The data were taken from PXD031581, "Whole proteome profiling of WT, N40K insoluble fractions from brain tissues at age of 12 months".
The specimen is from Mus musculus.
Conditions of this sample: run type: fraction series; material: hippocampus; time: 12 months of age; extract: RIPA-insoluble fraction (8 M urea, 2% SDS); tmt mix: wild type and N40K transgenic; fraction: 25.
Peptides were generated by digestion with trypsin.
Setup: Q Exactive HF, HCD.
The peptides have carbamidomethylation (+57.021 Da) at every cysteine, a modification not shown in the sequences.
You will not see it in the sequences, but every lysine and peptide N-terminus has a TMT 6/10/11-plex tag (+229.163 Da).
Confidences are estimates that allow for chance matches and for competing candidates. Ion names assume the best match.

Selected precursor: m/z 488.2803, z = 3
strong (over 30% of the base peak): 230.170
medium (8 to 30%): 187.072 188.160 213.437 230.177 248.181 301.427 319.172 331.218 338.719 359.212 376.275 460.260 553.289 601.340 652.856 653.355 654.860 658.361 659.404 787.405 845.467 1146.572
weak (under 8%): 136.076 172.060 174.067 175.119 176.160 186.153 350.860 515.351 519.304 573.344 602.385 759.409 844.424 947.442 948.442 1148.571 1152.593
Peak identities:
mz,ion
230.170,cleaved tag
331.218,a1
338.719,y4^2
359.212,b1
376.275,y1
460.260,a2
515.351,y2-NH3
573.344,a3
601.340,b3
602.385,y3-NH3
658.361,b4
659.404,y4-NH3
759.409,a5
787.405,b5
844.424,b6
845.467,y6-NH3
First choice: EELGEGSRK (99%)
Modifications: only the fixed ones | Formula: C56[13C]8H109N15[15N]2O21 | Monoisotopic mass: 1461.8193 Da | Share of listed intensity explained: 55% | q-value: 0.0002 | Measured neutral mass: 1461.819 Da | Order not fixed by the main ion series: E2-L3, S7-R8